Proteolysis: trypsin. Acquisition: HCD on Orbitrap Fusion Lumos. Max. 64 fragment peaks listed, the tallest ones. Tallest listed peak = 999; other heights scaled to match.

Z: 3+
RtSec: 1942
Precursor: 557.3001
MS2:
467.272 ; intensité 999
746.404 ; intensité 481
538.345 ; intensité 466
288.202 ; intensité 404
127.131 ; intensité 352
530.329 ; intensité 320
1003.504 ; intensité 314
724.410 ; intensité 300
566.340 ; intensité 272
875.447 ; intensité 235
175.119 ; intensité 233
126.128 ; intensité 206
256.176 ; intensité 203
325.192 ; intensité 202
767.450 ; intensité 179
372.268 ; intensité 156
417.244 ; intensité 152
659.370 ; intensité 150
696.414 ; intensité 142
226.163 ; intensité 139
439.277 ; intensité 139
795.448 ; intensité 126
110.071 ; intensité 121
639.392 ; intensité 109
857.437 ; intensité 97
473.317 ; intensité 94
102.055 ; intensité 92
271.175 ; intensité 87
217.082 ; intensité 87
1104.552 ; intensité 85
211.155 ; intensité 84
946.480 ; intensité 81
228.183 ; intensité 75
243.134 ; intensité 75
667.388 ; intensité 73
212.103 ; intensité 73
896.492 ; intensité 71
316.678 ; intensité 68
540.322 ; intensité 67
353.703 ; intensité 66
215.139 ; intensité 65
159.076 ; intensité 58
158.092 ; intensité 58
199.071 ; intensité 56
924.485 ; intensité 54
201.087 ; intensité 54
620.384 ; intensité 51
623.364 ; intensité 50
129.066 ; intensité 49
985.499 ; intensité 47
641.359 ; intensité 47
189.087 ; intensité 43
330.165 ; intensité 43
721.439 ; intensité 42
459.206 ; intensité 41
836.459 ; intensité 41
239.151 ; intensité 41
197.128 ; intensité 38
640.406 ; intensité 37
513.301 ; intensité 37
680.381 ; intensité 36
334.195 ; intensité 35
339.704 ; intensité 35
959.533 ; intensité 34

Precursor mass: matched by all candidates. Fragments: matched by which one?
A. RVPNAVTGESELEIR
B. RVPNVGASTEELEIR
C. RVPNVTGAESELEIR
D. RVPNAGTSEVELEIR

Best fit: C

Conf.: 0.99
Peak identities: 102.055 is E immonium; 129.066 is internal-GA; 158.092 is y1-NH3; 159.076 is internal-TG; 175.119 is y1; 189.087 is internal-ES-CO; 197.128 is internal-VP; 199.071 is internal-ES-H2O; 201.087 is internal-AE; 212.103 is internal-PN; 215.139 is internal-EL-CO; 217.082 is internal-ES; 228.183 is a2; 239.151 is b2-NH3; 243.134 is internal-EL; 256.176 is b2; 271.175 is y2-NH3; 288.202 is y2; 325.192 is b6-H2O^2+; 330.165 is internal-SEL; 334.195 is b6^2+; 353.703 is b7-H2O^2+; 417.244 is y3; 439.277 is a4; 459.206 is internal-ESEL; 467.272 is b4; 513.301 is y4-NH3; 530.329 is y4; 538.345 is a5; 566.340 is b5; 639.392 is a6; 641.359 is y5-H2O; 659.370 is y5; 667.388 is b6; 696.414 is a7; 724.410 is b7; 746.404 is y6; 767.450 is a8; 795.448 is b8; 857.437 is y7-H2O; 875.447 is y7; 896.492 is a9; 924.485 is b9; 946.480 is y8; 985.499 is y9-H2O; 1003.504 is y9; 1104.552 is y10